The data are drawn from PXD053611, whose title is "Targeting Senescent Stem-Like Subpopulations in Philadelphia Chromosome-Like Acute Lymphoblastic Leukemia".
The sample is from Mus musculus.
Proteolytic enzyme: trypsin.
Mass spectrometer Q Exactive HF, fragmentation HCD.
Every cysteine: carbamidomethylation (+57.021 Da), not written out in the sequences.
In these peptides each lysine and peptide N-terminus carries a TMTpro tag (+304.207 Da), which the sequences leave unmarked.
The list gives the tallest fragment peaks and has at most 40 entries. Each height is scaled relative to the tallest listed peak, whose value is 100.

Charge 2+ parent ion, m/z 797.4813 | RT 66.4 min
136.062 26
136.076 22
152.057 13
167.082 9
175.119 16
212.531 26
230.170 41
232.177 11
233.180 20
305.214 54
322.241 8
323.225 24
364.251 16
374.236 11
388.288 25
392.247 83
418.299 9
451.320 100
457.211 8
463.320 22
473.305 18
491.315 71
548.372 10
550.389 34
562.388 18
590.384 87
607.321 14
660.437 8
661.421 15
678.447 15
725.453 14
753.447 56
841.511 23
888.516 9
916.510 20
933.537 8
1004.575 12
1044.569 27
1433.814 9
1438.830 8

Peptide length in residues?
A total of 8 residues.

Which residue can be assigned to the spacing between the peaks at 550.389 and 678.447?
Between the peaks lies a gap of 128.058, matching glutamine (Q), for which the residue mass is 128.059.

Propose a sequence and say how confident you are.
SVVYYQVK
Chance of being right: 0.99

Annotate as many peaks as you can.
imm Y at 136.08 | whole tag at 305.21 | a1 at 364.25 | b1 at 392.25 | y1 at 451.32 | a2 at 463.32 | b2-H2O at 473.31 | b2 at 491.32 | y2 at 550.39 | a3 at 562.39 | b3 at 590.38 | y3-H2O at 660.44 | y3-NH3 at 661.42 | y3 at 678.45 | a4 at 725.45 | b4 at 753.45 | y4 at 841.51 | a5 at 888.52 | b5 at 916.51 | y5 at 1004.58 | b6 at 1044.57

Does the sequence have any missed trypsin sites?
There are none.

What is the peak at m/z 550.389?
Ion y2 is the peak at m/z 550.389: the last 2 residues (VK), charge 1+.

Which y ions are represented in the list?
y1, y2, y3, y4 and y5.